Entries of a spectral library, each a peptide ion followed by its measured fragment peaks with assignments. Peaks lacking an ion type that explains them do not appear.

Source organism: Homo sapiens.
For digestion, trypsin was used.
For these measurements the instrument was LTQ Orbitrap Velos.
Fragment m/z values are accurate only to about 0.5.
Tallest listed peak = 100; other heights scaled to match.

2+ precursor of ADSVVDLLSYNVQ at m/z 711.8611
360.0=4 [y3]
454.1=7 [b5-H2O]
472.1=8 [b5]
523.1=11 [y4]
524.3=4 [y4 13C]
587.1=4 [b6]
610.2=95 [y5]
611.2=6 [y5 13C]
700.3=38 [b7]
702.8=52 [prec-H2O^2]
723.3=33 [y6]
795.4=11 [b8-H2O]
813.3=100 [b8]
814.5=9 [b8 13C]
836.4=5 [y7]
900.3=7 [b9]
951.5=20 [y8]
952.6=7 [y8 13C]
1050.5=9 [y9]
1063.4=15 [b10]
1177.4=5 [b11]
1276.5=17 [b12]
Estimated confidence: secure